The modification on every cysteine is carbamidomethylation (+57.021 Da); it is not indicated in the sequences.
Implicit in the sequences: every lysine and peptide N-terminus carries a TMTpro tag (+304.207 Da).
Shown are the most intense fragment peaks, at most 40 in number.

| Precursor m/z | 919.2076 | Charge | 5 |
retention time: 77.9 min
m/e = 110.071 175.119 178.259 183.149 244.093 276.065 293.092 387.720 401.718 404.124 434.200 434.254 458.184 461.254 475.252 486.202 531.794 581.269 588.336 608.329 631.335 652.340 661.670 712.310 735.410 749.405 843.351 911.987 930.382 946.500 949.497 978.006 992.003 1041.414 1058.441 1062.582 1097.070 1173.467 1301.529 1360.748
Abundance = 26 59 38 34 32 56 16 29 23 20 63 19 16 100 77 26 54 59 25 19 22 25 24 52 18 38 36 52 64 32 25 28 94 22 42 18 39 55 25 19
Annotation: imm(H) at 110.071, y1 at 175.119, int(GGE) at 244.093, int(CDQ) at 404.124, y4 at 434.200, b1 at 434.254, int(PLDC) at 486.202, y5 at 581.269, y6 at 712.310, y7 at 843.351, y8 at 930.382, b6-CH4SO at 949.497, y9-NH3 at 1041.414, y9 at 1058.441, b7-CH4SO at 1062.582, y10 at 1173.467, y11 at 1301.529, b10-CH4SO at 1360.748
Match: EGVM(ox)EFLLANHPLDCPICDQGGECDLQDQSMMFGSDR
Probability: 90%
Could also be: none close
Molecular formula: C184[13C]7H296N50[15N]2O67S6; Theoretical neutral mass: 4590.9853 Da; Error: +3.5 ppm; Bonds covered: 10 of 36; Taxon: Mus musculus

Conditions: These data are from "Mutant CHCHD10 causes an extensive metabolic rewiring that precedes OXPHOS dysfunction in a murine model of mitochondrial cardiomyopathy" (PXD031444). The sample was prepared from Mus musculus. Conditions of this sample: material: heart. The protein sample was treated with trypsin for digestion. Instrument = Orbitrap Fusion Lumos; fragmentation = HCD.